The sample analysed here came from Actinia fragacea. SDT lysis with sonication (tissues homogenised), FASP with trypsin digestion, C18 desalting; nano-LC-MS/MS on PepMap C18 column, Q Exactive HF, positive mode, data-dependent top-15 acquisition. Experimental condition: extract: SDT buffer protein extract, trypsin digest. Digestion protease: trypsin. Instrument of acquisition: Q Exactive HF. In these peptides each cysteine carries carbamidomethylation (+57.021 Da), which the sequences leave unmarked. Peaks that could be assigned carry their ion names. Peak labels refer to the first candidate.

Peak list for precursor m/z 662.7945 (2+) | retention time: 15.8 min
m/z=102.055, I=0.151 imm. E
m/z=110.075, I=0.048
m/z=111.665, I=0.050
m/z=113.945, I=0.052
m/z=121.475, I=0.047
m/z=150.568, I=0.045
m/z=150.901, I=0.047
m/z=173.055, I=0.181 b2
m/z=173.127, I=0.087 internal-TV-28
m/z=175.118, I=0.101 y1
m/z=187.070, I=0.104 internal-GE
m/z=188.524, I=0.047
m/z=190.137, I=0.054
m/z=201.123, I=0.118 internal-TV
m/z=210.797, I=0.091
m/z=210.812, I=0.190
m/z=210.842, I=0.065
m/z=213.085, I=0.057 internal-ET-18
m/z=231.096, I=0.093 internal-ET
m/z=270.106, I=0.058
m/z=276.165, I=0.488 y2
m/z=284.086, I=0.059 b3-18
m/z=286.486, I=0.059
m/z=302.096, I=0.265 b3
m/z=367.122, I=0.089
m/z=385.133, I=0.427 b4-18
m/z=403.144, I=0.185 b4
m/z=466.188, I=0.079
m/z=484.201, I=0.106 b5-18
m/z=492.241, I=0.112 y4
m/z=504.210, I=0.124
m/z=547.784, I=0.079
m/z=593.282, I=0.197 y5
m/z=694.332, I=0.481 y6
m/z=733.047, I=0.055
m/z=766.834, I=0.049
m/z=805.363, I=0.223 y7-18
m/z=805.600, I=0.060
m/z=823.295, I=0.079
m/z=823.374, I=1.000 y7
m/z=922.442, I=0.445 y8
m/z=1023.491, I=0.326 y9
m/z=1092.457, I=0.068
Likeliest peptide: DGETVETTTDTR (confidence 0.99)
Modified residues: none
Error: -3.4 ppm
Cleavages seen: 9 of 11
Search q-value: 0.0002
Neutral mass: 1323.574 Da